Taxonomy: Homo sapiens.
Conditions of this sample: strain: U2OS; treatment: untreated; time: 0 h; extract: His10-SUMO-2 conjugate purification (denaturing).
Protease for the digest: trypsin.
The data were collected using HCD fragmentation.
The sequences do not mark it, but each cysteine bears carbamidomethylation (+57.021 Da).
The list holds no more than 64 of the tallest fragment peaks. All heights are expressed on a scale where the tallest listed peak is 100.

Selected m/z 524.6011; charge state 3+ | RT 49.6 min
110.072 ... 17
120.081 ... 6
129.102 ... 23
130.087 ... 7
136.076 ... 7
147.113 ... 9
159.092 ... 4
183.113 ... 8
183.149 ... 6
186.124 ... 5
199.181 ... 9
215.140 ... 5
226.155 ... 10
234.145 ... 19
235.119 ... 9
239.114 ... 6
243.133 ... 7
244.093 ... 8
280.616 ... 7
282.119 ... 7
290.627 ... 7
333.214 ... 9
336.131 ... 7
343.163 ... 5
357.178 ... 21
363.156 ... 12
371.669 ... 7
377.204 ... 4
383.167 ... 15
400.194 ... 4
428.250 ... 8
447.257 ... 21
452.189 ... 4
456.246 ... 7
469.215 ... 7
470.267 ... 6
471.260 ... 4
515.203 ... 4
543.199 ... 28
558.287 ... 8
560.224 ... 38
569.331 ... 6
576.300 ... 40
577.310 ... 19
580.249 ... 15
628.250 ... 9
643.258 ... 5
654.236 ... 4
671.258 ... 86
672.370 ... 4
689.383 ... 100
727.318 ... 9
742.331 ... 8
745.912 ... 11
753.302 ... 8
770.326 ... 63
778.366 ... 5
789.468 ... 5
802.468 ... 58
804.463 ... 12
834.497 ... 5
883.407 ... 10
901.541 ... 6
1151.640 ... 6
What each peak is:
110.072 → imm H
129.102 → y1-H2O
130.087 → y1-NH3
147.113 → y1
215.140 → internal IE-CO
234.145 → y2
239.114 → internal HT
243.133 → internal IE
244.093 → internal EN
282.119 → b2
333.214 → y3
336.131 → b5^2
343.163 → internal ENV
357.178 → internal IEN
383.167 → b3
447.257 → y4
456.246 → internal IENV
515.203 → a4
543.199 → b4
558.287 → y5-H2O
576.300 → y5
643.258 → a5
654.236 → b5-NH3
671.258 → b5
689.383 → y6
742.331 → a6
753.302 → b6-NH3
770.326 → b6
802.468 → y7
883.407 → b7
901.541 → y8
Best match: (carb)-THTCQVIIENVSK - almost certain
Modified residues: carbamylation on the N-terminus
Calculated monoisotopic mass: 1570.7773 Da
Mass error: +2.6 ppm
Matched intensity: 69%
Cleavages seen: 11 of 12
Source protein: Zinc finger protein 280C (ZNF280C, Q8ND82)
Species: Homo sapiens
Residues the ladder does not order: T1-H2